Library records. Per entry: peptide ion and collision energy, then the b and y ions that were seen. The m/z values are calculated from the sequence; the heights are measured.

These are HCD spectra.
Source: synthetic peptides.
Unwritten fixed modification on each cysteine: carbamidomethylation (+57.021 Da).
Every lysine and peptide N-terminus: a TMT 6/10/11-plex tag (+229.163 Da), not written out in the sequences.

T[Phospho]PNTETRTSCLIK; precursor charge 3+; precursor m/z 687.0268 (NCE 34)
376.2757	25	y1+
381.7409	1	y4++
411.1842	46	b1+
489.3598	15	y2+
553.8313	3	y7++
555.2631	2	b7++
602.4438	6	y3+
604.3552	52	y8++
622.2799	2	b3+
668.8765	3	y9++
719.4003	5	y10++
762.4745	4	y4+
776.4218	6	y11++
824.9481	100	y12++
842.4023	1	b12++
849.5065	4	y5+
852.3702	2	b5+
950.5542	7	y6+

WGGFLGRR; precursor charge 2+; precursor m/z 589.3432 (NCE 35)
175.1190	100	y1+
331.2201	2	y2+
416.2495	9	b1+
473.2710	3	b2+
502.2874	9	b7++
530.2924	4	b3+
677.3608	10	b4+
762.4370	6	y7+
790.4449	9	b5+
847.4664	7	b6+
1003.5675	17	b7+

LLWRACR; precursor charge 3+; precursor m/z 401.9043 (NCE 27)
175.1190	27	y1+
203.5970	5	y3++
281.6476	6	y4++
335.1496	17	y2+
343.2543	54	b1+
374.6872	7	y5++
399.7630	52	b4++
406.1867	81	y3+
431.2292	24	y6++
435.2816	15	b5++
456.3383	100	b2+
515.2969	38	b6++
642.4177	11	b3+

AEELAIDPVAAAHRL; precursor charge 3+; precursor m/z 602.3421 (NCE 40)
213.1346	2	y3++
248.6532	3	y4++
284.1717	4	y5++
288.2030	9	y2+
301.2073	13	b1+
319.6903	5	y6++
369.2245	2	y7++
417.7509	7	y8++
425.2619	13	y3+
430.2499	24	b2+
496.2990	19	y4+
559.2925	100	b3+
567.3362	33	y5+
638.3733	76	y6+
672.3766	86	b4+
737.4417	19	y7+
743.4137	87	b5+
834.4944	46	y8+
856.4977	6	b6+
949.5214	6	y9+
971.5247	29	b7+

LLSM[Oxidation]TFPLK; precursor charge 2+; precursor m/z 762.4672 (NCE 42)
343.2543	98	b1+
376.2757	66	y1+
456.3383	44	b2+
489.3598	8	y2+
543.3704	34	b3+
586.4125	100	y3+
690.4058	4	b4+
733.4810	35	y4+
791.4534	4	b5+
834.5287	7	y5+
938.5219	2	b6+

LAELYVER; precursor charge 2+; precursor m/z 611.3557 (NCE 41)
175.1190	98	y1+
304.1616	9	y2+
343.2543	29	b1+
403.2299	8	y3+
414.2914	23	b2+
543.3340	100	b3+
566.2933	9	y4+
656.4180	99	b4+
679.3774	29	y5+
808.4199	8	y6+
819.4814	49	b5+
879.4570	27	y7+
918.5498	7	b6+

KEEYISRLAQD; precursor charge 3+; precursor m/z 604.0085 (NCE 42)
134.0448	22	y1+
262.1034	16	y2+
294.2177	16	b1++
333.1405	5	y3+
358.7390	38	b2++
423.2603	100	b3++
504.7920	92	b4++
561.3340	42	b5++
587.4281	4	b1+
602.3256	6	y5+
604.8500	31	b6++
682.9006	5	b7++
689.3577	18	y6+
802.4418	10	y7+
845.5133	5	b3+
965.5051	17	y8+
1008.5766	6	b4+
1094.5476	8	y9+
1121.6606	2	b5+
1208.6927	3	b6+
1223.5902	7	y10+

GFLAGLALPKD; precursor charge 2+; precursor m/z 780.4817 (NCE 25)
287.1917	4	b1+
434.2601	20	b2+
547.3442	27	b3+
588.3555	100	y3+
618.3813	33	b4+
675.4027	12	b5+
701.4395	32	y4+
713.9630	67	b10++
772.4766	40	y5+
788.4868	35	b6+
859.5239	31	b7+
885.5607	10	y6+
942.5822	30	y7+
972.6080	68	b8+
1013.6193	19	y8+
1126.7034	10	y9+

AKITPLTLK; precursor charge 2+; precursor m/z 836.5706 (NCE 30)
301.2073	7	b1+
376.2757	100	y1+
489.3598	23	y2+
590.4075	20	y3+
592.3943	7	b7++
648.9364	9	b8++
658.4652	37	b2+
686.4706	31	y8++
771.5493	45	b3+
800.5443	69	y5+
872.5970	61	b4+
901.5920	51	y6+
1014.6760	32	y7+
1082.7338	22	b6+
1183.7815	23	b7+
1296.8655	32	b8+
1371.9340	19	y8+

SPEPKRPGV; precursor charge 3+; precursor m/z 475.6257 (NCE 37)
272.1605	38	y3+
317.2022	56	b1+
414.2550	2	b2+
428.2616	4	y4+
441.7898	100	y6++
499.3078	33	b5++
543.2976	67	b3+
554.8375	73	y8++
577.3583	5	b6++

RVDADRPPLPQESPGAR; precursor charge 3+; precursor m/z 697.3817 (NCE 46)
175.1190	100	y1+
193.6393	7	b1++
246.1561	5	y2+
300.6870	45	b3++
303.1775	3	y3+
336.2055	4	b4++
386.2713	26	b1+
393.7190	44	b5++
400.2303	42	y4+
421.2118	10	y8++
471.7696	4	b6++
485.3397	4	b2+
487.2623	59	y5+
574.8066	5	y11++
600.3667	39	b3+
616.3049	21	y6+
625.3644	5	b9++
652.8571	11	y12++
671.4038	11	b4+
737.9200	5	b11++
744.3635	18	y7+
745.8892	9	y14++
786.4307	52	b5+
802.4413	10	b12++
841.4163	82	y8+
954.5003	11	y9+
1051.5531	25	y10+
1148.6058	35	y11+

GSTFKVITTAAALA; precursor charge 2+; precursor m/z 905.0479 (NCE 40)
287.1917	7	b1+
374.2237	8	b2+
475.2714	12	b3+
596.3787	87	b7++
622.3398	11	b4+
646.9026	79	b8++
697.4264	100	b9++
732.9449	83	b10++
768.4635	48	b11++
979.5977	15	b5+
1078.6661	10	b6+
1191.7501	7	b7+

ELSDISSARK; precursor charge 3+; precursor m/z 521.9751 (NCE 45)
302.2106	2	y3++
345.7266	3	y4++
359.2128	37	b1+
376.2757	38	y1+
389.2426	3	y5++
445.7847	33	y6++
472.2969	17	b2+
503.2982	3	y7++
546.8141	3	y8++
559.3289	12	b3+
594.8247	3	b9++
603.3562	10	y9++
674.3558	100	b4+
777.4780	6	y5+
787.4399	8	b5+
874.4719	5	b6+
890.5621	4	y6+
961.5040	2	b7+
1005.5891	3	y7+
1032.5410	4	b8+
1092.6211	6	y8+
1205.7051	2	y9+